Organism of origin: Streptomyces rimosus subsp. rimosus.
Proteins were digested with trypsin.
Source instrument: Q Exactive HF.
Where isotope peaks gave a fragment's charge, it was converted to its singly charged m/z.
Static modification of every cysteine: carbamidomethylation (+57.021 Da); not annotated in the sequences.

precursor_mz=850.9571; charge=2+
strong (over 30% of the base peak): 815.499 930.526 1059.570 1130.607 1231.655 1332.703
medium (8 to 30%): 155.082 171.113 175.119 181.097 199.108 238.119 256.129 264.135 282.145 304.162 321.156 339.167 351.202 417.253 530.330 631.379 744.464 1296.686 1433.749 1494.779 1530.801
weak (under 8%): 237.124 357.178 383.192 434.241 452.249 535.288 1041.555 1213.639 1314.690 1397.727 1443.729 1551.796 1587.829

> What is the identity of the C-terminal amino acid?
The residue is arginine (R).

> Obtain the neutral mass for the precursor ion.
Evaluating 2 × (m/z − 1.00728) gives 1699.900 Da.

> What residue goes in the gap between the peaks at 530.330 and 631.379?
The two peaks differ by 101.049; this matches threonine (T), residue mass 101.048.

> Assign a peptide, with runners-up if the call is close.
  LGPTTTAEDALTLIER: 0.99

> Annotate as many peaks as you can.
ion	m/z
y1	175.119
y2	304.162
y4	530.330
y5	631.379
y6	744.464
y7	815.499
y8	930.526
y9	1059.570
y10	1130.607
y11	1231.655
y12	1332.703
y13	1433.749
y14	1530.801
y15	1587.829
b2	171.113
y9-H2O	1041.555
y11-H2O	1213.639
y12-H2O	1314.690
b4-H2O	351.202
b5-H2O	452.249
int(GP)	155.082
int(PT-H2O)	181.097
int(PT)	199.108
int(GPT-H2O)	238.119
int(GPT)	256.129
int(GPTT)	357.178

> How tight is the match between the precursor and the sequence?
Calculated m/z: 850.9569; error: +0.2 ppm.

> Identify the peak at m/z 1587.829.
The ion y15 accounts for m/z 1587.829: the last 15 residues (GPTTTAEDALTLIER), charge 1+.

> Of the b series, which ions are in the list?
b2.

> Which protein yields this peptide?
Phospho-2-dehydro-3-deoxyheptonate aldolase (aroH2, A0ABY3Z8L0), residues 293 to 308.